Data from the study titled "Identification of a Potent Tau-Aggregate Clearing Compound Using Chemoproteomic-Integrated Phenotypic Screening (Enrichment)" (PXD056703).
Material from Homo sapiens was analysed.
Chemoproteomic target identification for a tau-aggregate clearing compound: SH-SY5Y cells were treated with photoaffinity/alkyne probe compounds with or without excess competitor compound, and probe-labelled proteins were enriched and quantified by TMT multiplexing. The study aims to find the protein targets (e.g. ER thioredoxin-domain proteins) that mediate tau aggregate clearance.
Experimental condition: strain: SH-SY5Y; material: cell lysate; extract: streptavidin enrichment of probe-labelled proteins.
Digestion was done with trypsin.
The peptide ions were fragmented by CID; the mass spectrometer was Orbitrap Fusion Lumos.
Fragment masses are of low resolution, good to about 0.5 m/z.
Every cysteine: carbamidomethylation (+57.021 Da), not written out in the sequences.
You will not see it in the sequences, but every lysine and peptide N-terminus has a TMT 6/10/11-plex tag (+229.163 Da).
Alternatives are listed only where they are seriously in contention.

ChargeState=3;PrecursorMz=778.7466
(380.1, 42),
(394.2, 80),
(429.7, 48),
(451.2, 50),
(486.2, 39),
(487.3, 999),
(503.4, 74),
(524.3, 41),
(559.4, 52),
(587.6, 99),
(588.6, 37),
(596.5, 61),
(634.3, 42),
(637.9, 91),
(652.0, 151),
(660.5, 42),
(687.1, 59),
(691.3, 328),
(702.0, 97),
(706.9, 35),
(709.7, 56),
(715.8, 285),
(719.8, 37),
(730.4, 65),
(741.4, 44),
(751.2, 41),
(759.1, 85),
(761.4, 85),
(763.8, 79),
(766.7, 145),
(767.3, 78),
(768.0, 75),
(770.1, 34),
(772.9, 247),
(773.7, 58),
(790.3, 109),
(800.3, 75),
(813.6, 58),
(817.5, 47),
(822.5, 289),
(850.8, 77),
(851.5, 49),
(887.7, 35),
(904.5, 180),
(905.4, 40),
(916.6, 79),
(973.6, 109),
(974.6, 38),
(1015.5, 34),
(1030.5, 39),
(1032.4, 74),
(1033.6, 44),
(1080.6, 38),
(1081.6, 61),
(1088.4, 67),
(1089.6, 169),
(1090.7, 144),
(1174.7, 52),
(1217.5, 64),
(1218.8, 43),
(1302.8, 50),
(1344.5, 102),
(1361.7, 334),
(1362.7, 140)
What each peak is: {"b_5++": 487.3, "y_13": 1361.7, "y_6": 691.3, "b_12++": 822.5, "b_10++": 715.8, "y_8": 904.5, "a_7": 1089.6, "b_9++": 652.0, "y_13 M+1": 1362.7, "y_7": 790.3, "b_5 or b_15++": 973.6, "b_1 or b_8++": 587.6, "b_3++": 394.2, "b_14++": 916.6, "y_9": 1032.4, "y_4": 503.4, "y_11": 1217.5, "b_8": 1174.7, "b_9": 1302.8, "y_5": 634.3, "y_8 M+1": 905.4, "b_17++": 1080.6}
Best match: KAEADGSGQQNVGMNLTR 0.99
Precursor mass error: +0.7 ppm | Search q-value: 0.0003 | From protein: Polyhomeotic-like protein 1 (PHC1, P78364) | Neutral mass: 2333.218 Da | Order taken from the database: K1-E3, A4-D5, G6-S7, N15-T17